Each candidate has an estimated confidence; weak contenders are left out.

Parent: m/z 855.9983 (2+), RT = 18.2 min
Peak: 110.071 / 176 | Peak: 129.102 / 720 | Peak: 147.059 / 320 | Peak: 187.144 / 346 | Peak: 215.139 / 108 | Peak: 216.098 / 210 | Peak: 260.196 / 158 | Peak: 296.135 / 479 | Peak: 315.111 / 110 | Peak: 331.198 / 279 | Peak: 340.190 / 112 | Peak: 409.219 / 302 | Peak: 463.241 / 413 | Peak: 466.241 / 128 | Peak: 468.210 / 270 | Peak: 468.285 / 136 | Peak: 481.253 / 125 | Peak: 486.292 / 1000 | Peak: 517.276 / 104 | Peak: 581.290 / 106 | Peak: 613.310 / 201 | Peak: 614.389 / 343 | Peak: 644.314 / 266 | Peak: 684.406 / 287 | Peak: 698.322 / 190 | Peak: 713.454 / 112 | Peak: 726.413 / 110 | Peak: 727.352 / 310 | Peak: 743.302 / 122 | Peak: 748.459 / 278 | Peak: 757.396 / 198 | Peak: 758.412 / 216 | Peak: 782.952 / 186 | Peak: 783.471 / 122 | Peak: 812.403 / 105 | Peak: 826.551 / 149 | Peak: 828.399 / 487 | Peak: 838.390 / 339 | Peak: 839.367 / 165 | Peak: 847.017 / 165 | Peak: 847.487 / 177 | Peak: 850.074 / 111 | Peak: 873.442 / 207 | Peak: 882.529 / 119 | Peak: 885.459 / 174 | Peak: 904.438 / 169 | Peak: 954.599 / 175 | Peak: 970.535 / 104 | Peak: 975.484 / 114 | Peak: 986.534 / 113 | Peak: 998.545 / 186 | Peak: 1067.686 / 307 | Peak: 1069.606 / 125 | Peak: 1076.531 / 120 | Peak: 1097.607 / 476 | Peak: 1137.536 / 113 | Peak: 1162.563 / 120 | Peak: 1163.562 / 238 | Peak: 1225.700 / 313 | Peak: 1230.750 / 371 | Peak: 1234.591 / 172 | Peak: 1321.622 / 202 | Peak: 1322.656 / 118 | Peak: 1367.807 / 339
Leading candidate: SQKHYLQLVKPELK
Match probability: 99%
Close rivals: -
Chemical formula: C79H131N21O21; Precursor mass error: -0.5 ppm; Explained intensity: 51%; Bonds covered: 11 of 13; From protein: Polyprenyl synthetase (Amuc_1597, B2ULN0); Location: 11-24; Neutral mass: 1709.982 Da; Residues whose order the peaks leave open: S1-Q2, P11-E12
Labelled peaks: 260.196 (y2); 486.292 (y4); 614.389 (y5); 713.454 (y6); 826.551 (y7); 954.599 (y8); 1067.686 (y9); 1230.750 (y10); 1367.807 (y11); 684.406 (y11^2+); 748.459 (y12^2+); 216.098 (b2); 481.253 (b4); 644.314 (b5); 757.396 (b6); 885.459 (b7); 998.545 (b8); 1097.607 (b9); 1225.700 (b10); 726.413 (b12^2+); 782.952 (b13^2+); 129.102 (y1-H2O); 468.285 (y4-H2O); 463.241 (b4-H2O); 847.487 (precursor-NH3^2+); 340.190 (int(PEL)); 110.071 (imm(H))

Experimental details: Species of origin: Akkermansia muciniphila ATCC BAA-835. The sample: strain: MucT (ATCC BAA-835); material: cells; medium: basal medium; treatment: vehicle control; time: 21 h. Digestion: trypsin. The spectra come from Orbitrap Exploris 480, and fragmentation was by HCD.